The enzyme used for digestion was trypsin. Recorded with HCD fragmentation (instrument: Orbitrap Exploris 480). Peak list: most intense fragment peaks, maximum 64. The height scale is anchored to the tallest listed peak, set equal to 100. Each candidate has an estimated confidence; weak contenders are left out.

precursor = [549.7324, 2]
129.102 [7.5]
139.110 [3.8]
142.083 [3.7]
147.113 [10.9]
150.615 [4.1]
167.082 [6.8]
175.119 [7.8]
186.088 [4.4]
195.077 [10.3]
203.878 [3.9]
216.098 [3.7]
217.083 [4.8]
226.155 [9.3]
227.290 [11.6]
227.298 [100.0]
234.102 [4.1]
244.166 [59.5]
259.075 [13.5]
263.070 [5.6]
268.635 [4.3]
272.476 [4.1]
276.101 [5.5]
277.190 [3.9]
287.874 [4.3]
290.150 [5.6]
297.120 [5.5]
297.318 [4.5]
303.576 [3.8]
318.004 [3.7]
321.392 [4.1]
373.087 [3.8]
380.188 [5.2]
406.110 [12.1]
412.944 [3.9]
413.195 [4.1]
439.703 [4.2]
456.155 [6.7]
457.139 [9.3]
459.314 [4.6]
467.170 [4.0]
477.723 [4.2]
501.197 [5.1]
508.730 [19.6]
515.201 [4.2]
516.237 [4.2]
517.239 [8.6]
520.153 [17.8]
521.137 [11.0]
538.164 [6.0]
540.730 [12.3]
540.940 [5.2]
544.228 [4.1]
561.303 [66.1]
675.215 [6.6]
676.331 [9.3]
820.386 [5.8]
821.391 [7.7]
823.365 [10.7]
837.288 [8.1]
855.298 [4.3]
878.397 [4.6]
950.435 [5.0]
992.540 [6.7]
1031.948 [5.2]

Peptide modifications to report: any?
Yes, it bears oxidation on M2 and oxidation on M3.

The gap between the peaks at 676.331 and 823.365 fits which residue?
The peaks are 147.034 apart, matching methionine (M) with oxidation with residue mass 147.035.

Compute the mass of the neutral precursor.
Result 1097.450 Da; calc: (m/z − 1.00728) × 2.

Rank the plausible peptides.
QM[+15.9949]M[+15.9949]DPGYPK
Probability correct: 99%

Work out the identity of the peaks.
129.102 -> y1-18, 147.113 -> y1, 226.155 -> y2-18, 244.166 -> y2, 259.075 -> b2-17, 263.070 -> internal-M[+15.9949]D, 276.101 -> b2, 406.110 -> b3-17, 520.153 -> b4-18, 521.137 -> b4-17, 538.164 -> b4, 540.730 -> prec-18^2+, 561.303 -> y5, 675.215 -> b6-17, 676.331 -> y6, 823.365 -> y7, 837.288 -> b7-18, 855.298 -> b7

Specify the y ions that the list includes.
y1, y2, y5, y6 and y7.

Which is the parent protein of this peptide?
Macrophage metalloelastase (MMP12, P39900), residues 408 to 416.